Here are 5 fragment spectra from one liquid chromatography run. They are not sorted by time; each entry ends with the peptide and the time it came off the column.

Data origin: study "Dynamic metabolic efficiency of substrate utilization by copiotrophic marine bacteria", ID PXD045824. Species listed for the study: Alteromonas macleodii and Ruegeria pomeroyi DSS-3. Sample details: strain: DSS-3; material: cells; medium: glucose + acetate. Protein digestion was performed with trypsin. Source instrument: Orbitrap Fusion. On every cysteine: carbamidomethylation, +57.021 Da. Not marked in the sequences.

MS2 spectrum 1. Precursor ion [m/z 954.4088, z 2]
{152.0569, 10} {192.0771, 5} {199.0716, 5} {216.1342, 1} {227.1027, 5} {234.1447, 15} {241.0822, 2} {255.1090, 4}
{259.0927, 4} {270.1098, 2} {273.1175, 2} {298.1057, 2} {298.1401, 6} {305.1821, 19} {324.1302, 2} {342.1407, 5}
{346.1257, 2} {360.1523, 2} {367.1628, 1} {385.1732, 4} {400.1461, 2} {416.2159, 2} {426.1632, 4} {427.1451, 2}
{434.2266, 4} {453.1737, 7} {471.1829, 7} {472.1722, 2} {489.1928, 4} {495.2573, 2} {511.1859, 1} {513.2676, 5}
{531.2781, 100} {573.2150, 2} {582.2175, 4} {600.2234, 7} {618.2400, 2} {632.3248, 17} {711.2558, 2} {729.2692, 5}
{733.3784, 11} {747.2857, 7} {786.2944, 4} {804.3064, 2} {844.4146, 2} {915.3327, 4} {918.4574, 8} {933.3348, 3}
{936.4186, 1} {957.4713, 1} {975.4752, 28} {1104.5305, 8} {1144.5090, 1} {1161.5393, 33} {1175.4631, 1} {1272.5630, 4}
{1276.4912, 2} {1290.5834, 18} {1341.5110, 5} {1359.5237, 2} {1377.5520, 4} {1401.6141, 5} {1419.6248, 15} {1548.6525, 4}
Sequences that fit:
#1 AGSGSEEEGEGGQTTPEASK (almost certain, 99%)
Peak annotations:
{152.0569, 10} [unknown] {192.0771, 5} [unknown] {199.0716, 5} [unknown] {216.1342, 1} [y2-H2O] {227.1027, 5} [int PE] {234.1447, 15} [y2] {241.0822, 2} [int EE-H2O] {255.1090, 4} [b4-H2O]
{259.0927, 4} [int EE] {270.1098, 2} [unknown] {273.1175, 2} [b4] {298.1057, 2} [unknown] {298.1401, 6} [int PEA] {305.1821, 19} [y3] {324.1302, 2} [unknown] {342.1407, 5} [b5-H2O]
{346.1257, 2} [int SEE] {360.1523, 2} [b5] {367.1628, 1} [unknown] {385.1732, 4} [int PEAS] {400.1461, 2} [unknown] {416.2159, 2} [y4-H2O] {426.1632, 4} [unknown] {427.1451, 2} [unknown]
{434.2266, 4} [y4] {453.1737, 7} [unknown] {471.1829, 7} [b6-H2O] {472.1722, 2} [unknown] {489.1928, 4} [b6] {495.2573, 2} [unknown] {511.1859, 1} [unknown] {513.2676, 5} [y5-H2O]
{531.2781, 100} [y5] {573.2150, 2} [unknown] {582.2175, 4} [unknown] {600.2234, 7} [b7-H2O] {618.2400, 2} [b7] {632.3248, 17} [y6] {711.2558, 2} [unknown] {729.2692, 5} [b8-H2O]
{733.3784, 11} [y7] {747.2857, 7} [b8] {786.2944, 4} [b9-H2O] {804.3064, 2} [b9] {844.4146, 2} [y8-NH3] {915.3327, 4} [b10-H2O] {918.4574, 8} [y9] {933.3348, 3} [b10]
{936.4186, 1} [unknown] {957.4713, 1} [y10-H2O] {975.4752, 28} [y10] {1104.5305, 8} [y11] {1144.5090, 1} [y12-NH3] {1161.5393, 33} [y12] {1175.4631, 1} [b13] {1272.5630, 4} [y13-H2O]
{1276.4912, 2} [b14] {1290.5834, 18} [y13] {1341.5110, 5} [unknown] {1359.5237, 2} [b15-H2O] {1377.5520, 4} [b15] {1401.6141, 5} [y14-H2O] {1419.6248, 15} [y14] {1548.6525, 4} [y15]
Retention time: 33.3 min

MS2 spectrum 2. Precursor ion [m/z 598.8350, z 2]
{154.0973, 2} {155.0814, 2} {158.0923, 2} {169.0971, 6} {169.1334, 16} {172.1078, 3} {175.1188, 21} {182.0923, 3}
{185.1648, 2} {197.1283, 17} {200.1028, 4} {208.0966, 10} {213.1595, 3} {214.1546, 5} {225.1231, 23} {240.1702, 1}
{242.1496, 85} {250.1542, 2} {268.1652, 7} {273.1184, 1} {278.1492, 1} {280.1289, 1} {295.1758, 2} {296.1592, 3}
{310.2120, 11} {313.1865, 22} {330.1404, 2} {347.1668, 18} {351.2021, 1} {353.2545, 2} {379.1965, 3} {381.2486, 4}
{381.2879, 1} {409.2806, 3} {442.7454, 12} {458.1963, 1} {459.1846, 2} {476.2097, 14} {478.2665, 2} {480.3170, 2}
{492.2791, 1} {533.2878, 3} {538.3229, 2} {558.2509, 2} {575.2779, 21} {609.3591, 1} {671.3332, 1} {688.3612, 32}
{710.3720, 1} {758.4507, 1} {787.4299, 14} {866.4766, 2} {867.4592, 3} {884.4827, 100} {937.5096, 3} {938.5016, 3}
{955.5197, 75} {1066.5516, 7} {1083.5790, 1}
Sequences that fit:
#1 LQAPVLVEGDR (almost certain, 99%)
Peak annotations:
{154.0973, 2} [unknown] {155.0814, 2} [unknown] {158.0923, 2} [y1-NH3] {169.0971, 6} [int AP] {169.1334, 16} [int PV-CO] {172.1078, 3} [int QA-CO] {175.1188, 21} [y1] {182.0923, 3} [unknown]
{185.1648, 2} [int VL-CO] {197.1283, 17} [int PV] {200.1028, 4} [int QA] {208.0966, 10} [unknown] {213.1595, 3} [int VL] {214.1546, 5} [a2] {225.1231, 23} [b2-NH3] {240.1702, 1} [unknown]
{242.1496, 85} [b2] {250.1542, 2} [unknown] {268.1652, 7} [int APV] {273.1184, 1} [y2-NH3] {278.1492, 1} [unknown] {280.1289, 1} [unknown] {295.1758, 2} [b3-H2O] {296.1592, 3} [b3-NH3]
{310.2120, 11} [int PVL] {313.1865, 22} [b3] {330.1404, 2} [y3-NH3] {347.1668, 18} [y3] {351.2021, 1} [unknown] {353.2545, 2} [unknown] {379.1965, 3} [unknown] {381.2486, 4} [int APVL]
{381.2879, 1} [unknown] {409.2806, 3} [int PVLV] {442.7454, 12} [y8^2] {458.1963, 1} [y4-H2O] {459.1846, 2} [y4-NH3] {476.2097, 14} [y4] {478.2665, 2} [y9^2] {480.3170, 2} [unknown]
{492.2791, 1} [b5-NH3] {533.2878, 3} [y10-H2O^2] {538.3229, 2} [int PVLVE] {558.2509, 2} [y5-NH3] {575.2779, 21} [y5] {609.3591, 1} [unknown] {671.3332, 1} [y6-NH3] {688.3612, 32} [y6]
{710.3720, 1} [unknown] {758.4507, 1} [unknown] {787.4299, 14} [y7] {866.4766, 2} [y8-H2O] {867.4592, 3} [y8-NH3] {884.4827, 100} [y8] {937.5096, 3} [y9-H2O] {938.5016, 3} [y9-NH3]
{955.5197, 75} [y9] {1066.5516, 7} [y10-NH3] {1083.5790, 1} [y10]
Retention time: 70.7 min

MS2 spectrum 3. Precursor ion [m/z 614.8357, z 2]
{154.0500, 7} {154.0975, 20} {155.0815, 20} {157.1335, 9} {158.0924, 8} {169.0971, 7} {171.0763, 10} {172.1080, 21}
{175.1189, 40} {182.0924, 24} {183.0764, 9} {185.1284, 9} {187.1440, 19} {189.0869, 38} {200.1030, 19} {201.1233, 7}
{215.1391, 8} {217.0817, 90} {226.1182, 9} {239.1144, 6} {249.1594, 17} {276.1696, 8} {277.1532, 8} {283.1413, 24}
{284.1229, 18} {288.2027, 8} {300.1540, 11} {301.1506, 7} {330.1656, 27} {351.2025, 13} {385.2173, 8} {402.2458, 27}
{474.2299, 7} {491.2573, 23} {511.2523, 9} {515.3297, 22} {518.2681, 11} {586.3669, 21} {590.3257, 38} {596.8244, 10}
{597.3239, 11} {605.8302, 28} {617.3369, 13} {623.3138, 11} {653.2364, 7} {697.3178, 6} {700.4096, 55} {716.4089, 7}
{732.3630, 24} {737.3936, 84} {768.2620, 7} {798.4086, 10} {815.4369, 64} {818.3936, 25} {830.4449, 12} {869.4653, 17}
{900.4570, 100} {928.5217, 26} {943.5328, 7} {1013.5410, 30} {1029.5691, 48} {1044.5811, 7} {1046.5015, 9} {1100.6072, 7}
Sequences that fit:
#1 QATLDNAINLR (almost certain, 99%)
Peak annotations:
{154.0500, 7} [unknown] {154.0975, 20} [unknown] {155.0815, 20} [unknown] {157.1335, 9} [unknown] {158.0924, 8} [y1-NH3] {169.0971, 7} [unknown] {171.0763, 10} [unknown] {172.1080, 21} [a2]
{175.1189, 40} [y1] {182.0924, 24} [b2-H2O] {183.0764, 9} [b2-NH3] {185.1284, 9} [unknown] {187.1440, 19} [unknown] {189.0869, 38} [unknown] {200.1030, 19} [b2] {201.1233, 7} [unknown]
{215.1391, 8} [unknown] {217.0817, 90} [unknown] {226.1182, 9} [unknown] {239.1144, 6} [unknown] {249.1594, 17} [unknown] {276.1696, 8} [unknown] {277.1532, 8} [unknown] {283.1413, 24} [b3-H2O]
{284.1229, 18} [b3-NH3] {288.2027, 8} [y2] {300.1540, 11} [unknown] {301.1506, 7} [b3] {330.1656, 27} [unknown] {351.2025, 13} [unknown] {385.2173, 8} [y3-NH3] {402.2458, 27} [y3]
{474.2299, 7} [unknown] {491.2573, 23} [unknown] {511.2523, 9} [b5-H2O] {515.3297, 22} [y4] {518.2681, 11} [unknown] {586.3669, 21} [y5] {590.3257, 38} [unknown] {596.8244, 10} [unknown]
{597.3239, 11} [unknown] {605.8302, 28} [parent-H2O^2] {617.3369, 13} [unknown] {623.3138, 11} [unknown] {653.2364, 7} [unknown] {697.3178, 6} [b7-NH3] {700.4096, 55} [y6] {716.4089, 7} [unknown]
{732.3630, 24} [unknown] {737.3936, 84} [unknown] {768.2620, 7} [unknown] {798.4086, 10} [y7-NH3] {815.4369, 64} [y7] {818.3936, 25} [unknown] {830.4449, 12} [unknown] {869.4653, 17} [unknown]
{900.4570, 100} [unknown] {928.5217, 26} [y8] {943.5328, 7} [unknown] {1013.5410, 30} [unknown] {1029.5691, 48} [y9] {1044.5811, 7} [unknown] {1046.5015, 9} [unknown] {1100.6072, 7} [y10]
Further peaks fit a co-eluting peptide: SEIYFVNTTR [z=2] - b2 217.0817, b3 330.1656, y4 491.2573, y5 590.3257, y6 737.3936, y7 900.4570, y8 1013.5410
Retention time: 74.3 min

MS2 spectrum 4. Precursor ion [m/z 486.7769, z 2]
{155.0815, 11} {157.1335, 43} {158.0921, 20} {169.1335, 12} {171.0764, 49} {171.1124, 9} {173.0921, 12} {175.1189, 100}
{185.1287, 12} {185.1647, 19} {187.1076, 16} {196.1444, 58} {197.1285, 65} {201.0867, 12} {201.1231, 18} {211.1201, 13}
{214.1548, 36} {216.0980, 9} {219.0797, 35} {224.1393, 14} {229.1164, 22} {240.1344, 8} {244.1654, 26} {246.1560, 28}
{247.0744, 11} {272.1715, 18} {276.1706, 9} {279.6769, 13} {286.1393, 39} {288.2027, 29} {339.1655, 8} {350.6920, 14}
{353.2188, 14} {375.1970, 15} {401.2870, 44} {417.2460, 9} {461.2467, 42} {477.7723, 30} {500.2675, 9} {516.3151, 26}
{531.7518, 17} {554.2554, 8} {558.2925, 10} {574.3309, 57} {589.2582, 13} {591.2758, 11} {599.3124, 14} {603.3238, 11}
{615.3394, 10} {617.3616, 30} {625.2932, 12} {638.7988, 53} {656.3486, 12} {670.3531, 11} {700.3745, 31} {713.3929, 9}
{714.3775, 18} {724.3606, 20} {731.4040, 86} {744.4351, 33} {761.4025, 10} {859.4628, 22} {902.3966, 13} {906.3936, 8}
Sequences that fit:
#1 IDGILGAGTR (highly likely, 95%)
Peak annotations:
{155.0815, 11} [unknown] {157.1335, 43} [unknown] {158.0921, 20} [y1-NH3] {169.1335, 12} [unknown] {171.0764, 49} [unknown] {171.1124, 9} [unknown] {173.0921, 12} [unknown] {175.1189, 100} [y1]
{185.1287, 12} [unknown] {185.1647, 19} [unknown] {187.1076, 16} [unknown] {196.1444, 58} [unknown] {197.1285, 65} [unknown] {201.0867, 12} [unknown] {201.1231, 18} [a2] {211.1201, 13} [unknown]
{214.1548, 36} [unknown] {216.0980, 9} [unknown] {219.0797, 35} [unknown] {224.1393, 14} [unknown] {229.1164, 22} [b2] {240.1344, 8} [unknown] {244.1654, 26} [unknown] {246.1560, 28} [unknown]
{247.0744, 11} [unknown] {272.1715, 18} [unknown] {276.1706, 9} [unknown] {279.6769, 13} [unknown] {286.1393, 39} [b3] {288.2027, 29} [unknown] {339.1655, 8} [unknown] {350.6920, 14} [unknown]
{353.2188, 14} [unknown] {375.1970, 15} [unknown] {401.2870, 44} [unknown] {417.2460, 9} [unknown] {461.2467, 42} [y5] {477.7723, 30} [parent-H2O^2] {500.2675, 9} [unknown] {516.3151, 26} [unknown]
{531.7518, 17} [unknown] {554.2554, 8} [unknown] {558.2925, 10} [unknown] {574.3309, 57} [y6] {589.2582, 13} [unknown] {591.2758, 11} [unknown] {599.3124, 14} [unknown] {603.3238, 11} [unknown]
{615.3394, 10} [unknown] {617.3616, 30} [unknown] {625.2932, 12} [unknown] {638.7988, 53} [unknown] {656.3486, 12} [unknown] {670.3531, 11} [unknown] {700.3745, 31} [unknown] {713.3929, 9} [unknown]
{714.3775, 18} [unknown] {724.3606, 20} [unknown] {731.4040, 86} [unknown] {744.4351, 33} [y8] {761.4025, 10} [unknown] {859.4628, 22} [y9] {902.3966, 13} [unknown] {906.3936, 8} [unknown]
Further peaks fit a co-eluting peptide: QINTDLIR [z=2] - y2 288.2027, y3 401.2870, y4 516.3151, y5 617.3616, y6 731.4040
Retention time: 63.9 min

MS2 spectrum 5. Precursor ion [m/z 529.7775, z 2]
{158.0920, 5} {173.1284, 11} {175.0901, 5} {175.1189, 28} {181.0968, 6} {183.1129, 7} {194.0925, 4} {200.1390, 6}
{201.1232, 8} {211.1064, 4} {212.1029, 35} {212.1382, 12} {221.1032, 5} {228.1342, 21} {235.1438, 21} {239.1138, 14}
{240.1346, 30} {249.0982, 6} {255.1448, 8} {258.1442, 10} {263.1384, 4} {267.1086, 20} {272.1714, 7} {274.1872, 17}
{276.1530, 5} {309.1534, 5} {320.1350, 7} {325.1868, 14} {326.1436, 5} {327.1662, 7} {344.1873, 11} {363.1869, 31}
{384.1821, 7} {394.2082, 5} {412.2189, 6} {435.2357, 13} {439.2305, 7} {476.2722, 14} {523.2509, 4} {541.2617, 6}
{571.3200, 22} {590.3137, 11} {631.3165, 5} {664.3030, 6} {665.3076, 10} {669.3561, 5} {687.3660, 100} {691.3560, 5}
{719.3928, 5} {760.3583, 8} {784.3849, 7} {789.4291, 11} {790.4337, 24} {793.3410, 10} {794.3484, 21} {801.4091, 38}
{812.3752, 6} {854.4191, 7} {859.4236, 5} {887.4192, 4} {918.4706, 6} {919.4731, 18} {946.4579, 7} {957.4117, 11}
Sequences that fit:
#1 GSINPNISEK (almost certain, 99%)
Peak annotations:
{158.0920, 5} [unknown] {173.1284, 11} [unknown] {175.0901, 5} [unknown] {175.1189, 28} [unknown] {181.0968, 6} [unknown] {183.1129, 7} [unknown] {194.0925, 4} [unknown] {200.1390, 6} [unknown]
{201.1232, 8} [unknown] {211.1064, 4} [unknown] {212.1029, 35} [unknown] {212.1382, 12} [unknown] {221.1032, 5} [unknown] {228.1342, 21} [unknown] {235.1438, 21} [unknown] {239.1138, 14} [unknown]
{240.1346, 30} [b3-H2O] {249.0982, 6} [unknown] {255.1448, 8} [unknown] {258.1442, 10} [b3] {263.1384, 4} [unknown] {267.1086, 20} [unknown] {272.1714, 7} [unknown] {274.1872, 17} [unknown]
{276.1530, 5} [y2] {309.1534, 5} [unknown] {320.1350, 7} [unknown] {325.1868, 14} [int INP] {326.1436, 5} [int NPN] {327.1662, 7} [unknown] {344.1873, 11} [y6^2] {363.1869, 31} [y3]
{384.1821, 7} [unknown] {394.2082, 5} [unknown] {412.2189, 6} [int SINP] {435.2357, 13} [unknown] {439.2305, 7} [int INPN] {476.2722, 14} [y4] {523.2509, 4} [unknown] {541.2617, 6} [int PNISE]
{571.3200, 22} [unknown] {590.3137, 11} [y5] {631.3165, 5} [unknown] {664.3030, 6} [unknown] {665.3076, 10} [unknown] {669.3561, 5} [y6-H2O] {687.3660, 100} [y6] {691.3560, 5} [unknown]
{719.3928, 5} [unknown] {760.3583, 8} [unknown] {784.3849, 7} [y7-NH3] {789.4291, 11} [unknown] {790.4337, 24} [unknown] {793.3410, 10} [unknown] {794.3484, 21} [unknown] {801.4091, 38} [y7]
{812.3752, 6} [unknown] {854.4191, 7} [unknown] {859.4236, 5} [unknown] {887.4192, 4} [unknown] {918.4706, 6} [unknown] {919.4731, 18} [unknown] {946.4579, 7} [unknown] {957.4117, 11} [unknown]
Retention time: 43.3 min